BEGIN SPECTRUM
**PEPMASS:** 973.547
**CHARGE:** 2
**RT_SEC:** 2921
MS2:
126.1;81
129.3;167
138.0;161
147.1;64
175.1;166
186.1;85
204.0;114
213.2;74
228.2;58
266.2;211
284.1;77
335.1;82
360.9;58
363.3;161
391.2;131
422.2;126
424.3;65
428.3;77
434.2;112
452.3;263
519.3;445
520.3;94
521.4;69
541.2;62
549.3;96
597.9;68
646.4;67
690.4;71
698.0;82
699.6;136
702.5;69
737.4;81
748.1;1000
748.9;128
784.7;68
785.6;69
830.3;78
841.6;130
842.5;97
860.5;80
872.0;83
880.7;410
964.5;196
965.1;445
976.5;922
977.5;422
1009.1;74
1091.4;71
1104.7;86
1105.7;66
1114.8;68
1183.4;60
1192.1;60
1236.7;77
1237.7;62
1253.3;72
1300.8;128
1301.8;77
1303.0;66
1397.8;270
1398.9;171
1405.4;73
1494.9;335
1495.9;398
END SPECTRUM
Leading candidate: EGPPAPPPVKPPPSPVNIR 99%
Mods: none
Bond coverage: 8 of 18
Taxon: Homo sapiens
Precursor neutral mass: 1945.079 Da
Stretches of unproven order: E1-G2, P4-A5, P8-V9, P11-I18
Ions assigned:
  175.1 y1
  266.2 b3-H2O
  284.1 b3
  363.3 b4-H2O
  424.3 a5
  434.2 b5-H2O
  452.3 b5
  549.3 b6
  646.4 b7
  690.4 y13-H2O^2+
  699.6 y13^2+
  748.1 y14^2+
  880.7 y17^2+
  964.5 precursor-H2O^2+
  976.5 y9
  977.5 y9 iso1
  1104.7 y10
  1105.7 y10 iso1
  1300.8 y12
  1301.8 y12 iso1
  1397.8 y13
  1398.9 y13 iso1
  1494.9 y14

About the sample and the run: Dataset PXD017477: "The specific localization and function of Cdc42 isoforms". Species of origin: Homo sapiens. The sample: strain: HEK; material: cell lysate; extract: GFP-Trap immunoprecipitation, on-bead trypsin/LysC digest; time: 2 days after transfection. Protein cleavage by trypsin. How were the spectra acquired? On Orbitrap Fusion, using HCD. Fragment tolerance: 0.5 m/z.